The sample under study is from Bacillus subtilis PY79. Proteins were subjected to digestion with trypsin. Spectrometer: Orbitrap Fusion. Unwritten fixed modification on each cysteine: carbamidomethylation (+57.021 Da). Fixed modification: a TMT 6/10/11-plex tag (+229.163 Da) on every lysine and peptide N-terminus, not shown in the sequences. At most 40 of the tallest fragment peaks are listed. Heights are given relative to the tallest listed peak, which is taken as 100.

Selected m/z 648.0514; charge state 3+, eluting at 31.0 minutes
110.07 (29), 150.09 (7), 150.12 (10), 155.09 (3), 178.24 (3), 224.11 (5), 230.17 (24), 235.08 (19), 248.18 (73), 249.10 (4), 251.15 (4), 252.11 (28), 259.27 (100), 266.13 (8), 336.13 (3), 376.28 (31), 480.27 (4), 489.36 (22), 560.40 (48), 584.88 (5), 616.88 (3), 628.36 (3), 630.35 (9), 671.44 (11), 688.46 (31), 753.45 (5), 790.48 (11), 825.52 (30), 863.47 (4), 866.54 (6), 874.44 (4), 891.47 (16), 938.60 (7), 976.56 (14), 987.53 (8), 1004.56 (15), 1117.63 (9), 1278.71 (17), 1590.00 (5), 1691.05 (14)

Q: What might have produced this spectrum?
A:
1) NHTATHLLHQALK, probability 0.99

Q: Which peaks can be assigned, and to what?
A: 376.28: y1; 489.36: y2; 560.40: y3; 688.46: y4; 825.52: y5; 938.60: y6; 891.47: b6; 671.44: y4-NH3; 874.44: b6-NH3; 987.53: b7-NH3; 863.47: a6; 251.15: HL internal; 266.13: HQ internal; 110.07: H immonium; 230.17: cleaved tag

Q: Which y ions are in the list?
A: y1, y2, y3, y4, y5 and y6.

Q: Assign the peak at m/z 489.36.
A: m/z 489.36 corresponds to y2, i.e. the last 2 residues (LK), charge 1+.